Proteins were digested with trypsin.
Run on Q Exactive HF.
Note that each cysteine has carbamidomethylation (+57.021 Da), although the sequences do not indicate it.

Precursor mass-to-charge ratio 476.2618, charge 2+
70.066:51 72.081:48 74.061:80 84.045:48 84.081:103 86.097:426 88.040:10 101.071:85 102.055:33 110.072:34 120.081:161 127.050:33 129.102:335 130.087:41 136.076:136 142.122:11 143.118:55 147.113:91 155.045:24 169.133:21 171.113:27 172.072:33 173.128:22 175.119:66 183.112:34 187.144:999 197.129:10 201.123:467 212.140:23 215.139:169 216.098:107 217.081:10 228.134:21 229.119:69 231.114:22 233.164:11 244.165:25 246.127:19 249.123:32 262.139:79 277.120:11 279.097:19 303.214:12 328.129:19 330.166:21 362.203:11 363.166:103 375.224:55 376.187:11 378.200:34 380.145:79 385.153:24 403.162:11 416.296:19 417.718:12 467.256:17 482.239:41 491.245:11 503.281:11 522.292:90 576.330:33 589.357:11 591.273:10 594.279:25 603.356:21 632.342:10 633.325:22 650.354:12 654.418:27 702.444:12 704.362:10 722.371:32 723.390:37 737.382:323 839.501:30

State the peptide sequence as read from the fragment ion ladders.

Converting the precursor at m/z 476.2618 (2+) to neutral mass gives 950.509 Da.

y ladder from the C-terminus, baseline water + proton = 19.018:
y1 147.113: +128.095 = K
y2 262.139: +115.026 = D
y3 375.224: +113.085 = L/I
y4 522.292: +147.068 = F
y5 650.354: +128.062 = Q
y6 737.382: +87.028 = S
The last y ion falls 214.13 short of MH+, which corresponds to a gap consistent with L/I + T

Together the steps give (214.13 Da)SQFLDK, with each open stretch written as its mass. L = Leu or Ile.

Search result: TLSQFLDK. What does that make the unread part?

214.13 Da is TL, whose residues add up to 214.132.
Total: 950.507 Da calculated, 950.509 Da from the precursor.

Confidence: very strong, 99%
Explained peaks: {"74.061": "a1", "84.045": "imm Q-NH3", "84.081": "imm K-NH3", "86.097": "imm L/I", "88.040": "imm D", "101.071": "imm Q", "120.081": "imm F", "129.102": "y1-H2O", "130.087": "y1-NH3", "147.113": "y1", "173.128": "internal LS-CO", "183.112": "internal LS-H2O", "187.144": "a2", "197.129": "b2-H2O", "201.123": "internal LS", "215.139": "b2", "216.098": "internal SQ", "229.119": "internal LD", "262.139": "y2", "363.166": "internal SQF", "375.224": "y3", "376.187": "internal FLD", "467.256": "p-H2O++", "522.292": "y4", "632.342": "y5-H2O", "633.325": "y5-NH3", "650.354": "y5", "737.382": "y6"}